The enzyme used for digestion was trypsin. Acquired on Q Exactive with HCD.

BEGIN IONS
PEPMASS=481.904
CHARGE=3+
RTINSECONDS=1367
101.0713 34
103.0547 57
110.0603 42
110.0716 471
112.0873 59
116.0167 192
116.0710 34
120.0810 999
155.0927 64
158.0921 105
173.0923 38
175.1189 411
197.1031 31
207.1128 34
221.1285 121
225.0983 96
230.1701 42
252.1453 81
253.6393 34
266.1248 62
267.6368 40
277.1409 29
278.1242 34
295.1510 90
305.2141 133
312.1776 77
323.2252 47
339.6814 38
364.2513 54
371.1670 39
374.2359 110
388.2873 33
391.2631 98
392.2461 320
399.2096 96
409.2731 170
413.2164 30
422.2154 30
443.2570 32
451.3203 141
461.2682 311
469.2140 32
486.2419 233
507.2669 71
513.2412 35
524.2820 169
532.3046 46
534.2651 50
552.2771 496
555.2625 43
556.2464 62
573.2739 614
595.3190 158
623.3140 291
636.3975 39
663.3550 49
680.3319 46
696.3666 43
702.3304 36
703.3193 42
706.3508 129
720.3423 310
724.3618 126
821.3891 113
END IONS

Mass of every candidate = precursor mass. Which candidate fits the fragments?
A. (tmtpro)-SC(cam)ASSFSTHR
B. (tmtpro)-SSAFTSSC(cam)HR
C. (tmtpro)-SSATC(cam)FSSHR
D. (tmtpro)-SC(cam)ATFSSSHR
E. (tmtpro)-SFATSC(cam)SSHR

D; (tmtpro)-SC(cam)ATFSSSHR. How many b and y ions does each candidate match? 7 for A, 3 for B, 5 for C, 11 for D and 5 for E.

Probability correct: 99%
Ions assigned: 110.0716 = H immonium, 112.0873 = R-NH3 immonium, 120.0810 = F immonium, 158.0921 = y1-NH3, 173.0923 = int(AT), 175.1189 = y1, 197.1031 = int(SH-CO), 225.0983 = int(SH), 295.1510 = y2-NH3, 305.2141 = cleaved tag, 312.1776 = y2, 364.2513 = a1, 392.2461 = b1, 399.2096 = y3, 469.2140 = y4-NH3, 486.2419 = y4, 524.2820 = a2, 534.2651 = b2-H2O, 552.2771 = b2, 555.2625 = y5-H2O, 556.2464 = y5-NH3, 573.2739 = y5, 595.3190 = a3, 623.3140 = b3, 696.3666 = a4, 702.3304 = y6-H2O, 703.3193 = y6-NH3, 706.3508 = b4-H2O, 720.3423 = y6, 724.3618 = b4, 821.3891 = y7